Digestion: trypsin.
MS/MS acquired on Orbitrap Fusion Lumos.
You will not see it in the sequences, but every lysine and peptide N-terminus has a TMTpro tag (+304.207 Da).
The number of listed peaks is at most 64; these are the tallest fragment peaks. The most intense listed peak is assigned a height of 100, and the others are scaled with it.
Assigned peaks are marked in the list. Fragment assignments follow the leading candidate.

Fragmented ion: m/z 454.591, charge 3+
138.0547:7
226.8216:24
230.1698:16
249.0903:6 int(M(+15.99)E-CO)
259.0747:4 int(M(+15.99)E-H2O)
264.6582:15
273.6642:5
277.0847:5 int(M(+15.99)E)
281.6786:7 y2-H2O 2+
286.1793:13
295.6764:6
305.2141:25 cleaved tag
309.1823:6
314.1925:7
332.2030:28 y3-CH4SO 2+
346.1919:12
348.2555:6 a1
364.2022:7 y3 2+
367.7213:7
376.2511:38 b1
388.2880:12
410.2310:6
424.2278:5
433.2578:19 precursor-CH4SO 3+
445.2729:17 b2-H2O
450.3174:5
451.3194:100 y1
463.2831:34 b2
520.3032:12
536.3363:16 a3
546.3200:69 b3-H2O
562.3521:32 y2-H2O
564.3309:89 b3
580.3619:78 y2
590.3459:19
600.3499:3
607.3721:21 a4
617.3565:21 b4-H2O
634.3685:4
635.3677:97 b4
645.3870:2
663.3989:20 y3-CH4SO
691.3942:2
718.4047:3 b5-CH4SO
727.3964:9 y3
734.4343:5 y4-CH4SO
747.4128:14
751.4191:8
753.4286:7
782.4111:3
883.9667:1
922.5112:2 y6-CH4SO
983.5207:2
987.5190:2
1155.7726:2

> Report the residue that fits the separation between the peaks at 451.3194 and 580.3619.
gap=129.0425; residue=glutamate (E); residue mass=129.0426

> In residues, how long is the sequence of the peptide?
Peptide length = 7 residues.

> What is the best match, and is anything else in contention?
- ASTAM(+15.99)EK (99%)

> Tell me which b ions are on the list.
b1, b2, b3 and b4.